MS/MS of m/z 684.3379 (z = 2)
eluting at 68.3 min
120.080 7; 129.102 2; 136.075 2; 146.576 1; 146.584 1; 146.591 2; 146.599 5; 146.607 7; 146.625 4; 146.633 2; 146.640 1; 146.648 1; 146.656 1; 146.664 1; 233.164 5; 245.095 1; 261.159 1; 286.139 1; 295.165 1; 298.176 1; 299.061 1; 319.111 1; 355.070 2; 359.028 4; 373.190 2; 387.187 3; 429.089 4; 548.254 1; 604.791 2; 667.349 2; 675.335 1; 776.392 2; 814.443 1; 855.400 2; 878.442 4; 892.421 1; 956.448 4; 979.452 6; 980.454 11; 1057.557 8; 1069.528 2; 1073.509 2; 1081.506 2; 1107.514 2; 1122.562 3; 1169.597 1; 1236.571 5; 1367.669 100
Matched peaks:
ion	m/z
imm(F)	120.08
imm(Y)	136.08
a2	233.16
b2	261.16
y2	295.17
y5	667.35
parent-H2O 2+	675.34
y7-CH4SO	814.44
y7	878.44
b9	1073.51
y9	1107.51
b10	1236.57
parent	1367.67
Hits:
#1 FLNDPNPM[Oxidation]KYL [good]
Mods: oxidation on M8
Error: +1.6 ppm
Share of listed intensity explained: 59%
Cleavages seen: 5 of 10
Protein: LIM and calponin homology domains-containing protein 1 (LIMCH1, Q9UPQ0)
Organism: Homo sapiens
Measured neutral mass: 1366.661 Da
Stretches of unproven order: F1-L2, N3-D4, P5-N6, P7-K9

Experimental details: The sample material stems from Homo sapiens. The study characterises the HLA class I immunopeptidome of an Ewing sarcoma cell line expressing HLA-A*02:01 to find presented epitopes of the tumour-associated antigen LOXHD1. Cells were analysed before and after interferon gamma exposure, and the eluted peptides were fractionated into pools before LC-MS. The sample: run type: fraction series; strain: SK-N-MC expressing HLA-A*02:01; material: cells; health: Ewing sarcoma; treatment: untreated; extract: HLA class I peptides (bb7.2 immunoprecipitation); fraction: 2. Which protease was used? None; the peptides were measured undigested. The experiment used Orbitrap Fusion as its mass spectrometer.